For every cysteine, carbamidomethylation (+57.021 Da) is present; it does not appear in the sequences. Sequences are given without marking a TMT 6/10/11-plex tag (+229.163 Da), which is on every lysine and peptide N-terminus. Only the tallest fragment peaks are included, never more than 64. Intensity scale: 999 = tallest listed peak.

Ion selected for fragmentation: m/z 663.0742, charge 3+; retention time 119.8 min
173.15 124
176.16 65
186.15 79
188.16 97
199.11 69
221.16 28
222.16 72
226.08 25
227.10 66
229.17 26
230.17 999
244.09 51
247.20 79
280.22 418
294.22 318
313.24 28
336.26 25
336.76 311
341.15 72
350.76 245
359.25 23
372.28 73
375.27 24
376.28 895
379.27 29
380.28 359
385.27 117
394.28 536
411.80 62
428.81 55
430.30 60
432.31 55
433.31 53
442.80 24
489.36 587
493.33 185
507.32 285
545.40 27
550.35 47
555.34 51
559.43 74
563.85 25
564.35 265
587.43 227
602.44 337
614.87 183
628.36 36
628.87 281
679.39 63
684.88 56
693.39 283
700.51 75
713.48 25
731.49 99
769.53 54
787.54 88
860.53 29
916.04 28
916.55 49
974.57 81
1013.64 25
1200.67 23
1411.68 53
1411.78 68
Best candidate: KLSPENEELLK
Estimated confidence: almost certain
Could also be: n/a
Modified residues: only the fixed ones | Chemical formula: C81[13C]12H158N17[15N]3O26 | Precursor error: +1.9 ppm | Intensity explained: 69% | Bond coverage: 10 of 10 | Organism: Emiliania huxleyi | Neutral mass: 1986.201 Da | Order not fixed by the main ion series: none
Peak annotations: 199.11 -> int. PE-CO; 226.08 -> int. EN-H2O; 227.10 -> int. PE; 230.17 -> cleaved tag; 244.09 -> int. EN; 294.22 -> b1++; 341.15 -> int. PEN; 350.76 -> b2++; 359.25 -> y1-NH3+; 376.28 -> y1+; 385.27 -> b3-H2O++; 394.28 -> b3++; 442.80 -> b4++; 489.36 -> y2+; 507.32 -> b5++; 555.34 -> b6-H2O++; 559.43 -> a1+; 564.35 -> b6++; 587.43 -> b1+; 602.44 -> y3+; 628.87 -> b7++; 684.88 -> b8-NH3++; 693.39 -> b8++; 700.51 -> b2+; 713.48 -> y4-H2O+; 731.49 -> y4+; 769.53 -> b3-H2O+; 787.54 -> b3+; 860.53 -> y5+; 974.57 -> y6+; 1013.64 -> b5+; 1200.67 -> y8+

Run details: The sample is from Emiliania huxleyi. Quantitative TMT proteomics of whole-cell Emiliania huxleyi proteome over a 24 hour light/dark cycle, and comparing calcifying C-cells with non-calcifying N-cells. The design samples time points across the diel cycle. Proteins were digested with trypsin. Acquisition details: instrument Q Exactive HF, fragmentation HCD.